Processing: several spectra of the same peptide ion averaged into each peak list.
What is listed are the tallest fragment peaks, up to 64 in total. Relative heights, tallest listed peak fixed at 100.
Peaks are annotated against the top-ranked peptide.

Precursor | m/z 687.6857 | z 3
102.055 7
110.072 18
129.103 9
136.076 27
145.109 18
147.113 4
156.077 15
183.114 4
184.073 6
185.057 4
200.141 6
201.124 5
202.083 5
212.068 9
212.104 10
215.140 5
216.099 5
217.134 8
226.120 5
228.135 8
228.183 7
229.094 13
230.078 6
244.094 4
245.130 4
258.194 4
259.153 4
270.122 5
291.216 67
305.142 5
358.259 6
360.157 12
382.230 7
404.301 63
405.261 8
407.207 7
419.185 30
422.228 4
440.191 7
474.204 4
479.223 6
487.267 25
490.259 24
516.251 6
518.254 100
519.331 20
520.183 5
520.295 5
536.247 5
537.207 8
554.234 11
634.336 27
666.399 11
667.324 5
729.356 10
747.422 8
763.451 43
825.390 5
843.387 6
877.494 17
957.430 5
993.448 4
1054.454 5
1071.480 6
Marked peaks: 291.216 y1 +K(itraq4), 404.301 y2 +I, 519.331 y3 +D, 666.399 y4 +F, 763.451 y5 +P, 382.230 y5++, 877.494 y6 +N, 305.142 b1 +(itraq4)-C(cam), 419.185 b2 +N, 518.254 b3 +V, 729.356 b5 +PN, 843.387 b6 +N, 957.430 b7 +N, 1071.480 b8 +N, 825.390 b6-H2O, 1054.454 b8-NH3, 490.259 a3, 200.141 internal-NI-CO, 212.104 internal-PN, 217.134 internal-PF-CO, 228.135 internal-NI, 229.094 internal-NN, 245.130 internal-PF, 360.157 internal-PFD, 440.191 internal-PNNN, 474.204 internal-NPFD, 554.234 internal-PNNNN, 667.324 internal-PNNNNI, 145.109 intact tag
Peptide: (itraq4)-C(cam)NVPNNNNINPFDIK(itraq4) - 0.99
Modified residues: an iTRAQ 4-plex tag on the N-terminus, carbamidomethylation on C1 and an iTRAQ 4-plex tag on K15
Chemical formula: C83[13C]6H141N25[15N]2O27S
Matched intensity: 65%
Stretches of unproven order: P4-N5

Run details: Derived from Plasmodium falciparum. Fragmentation | HCD.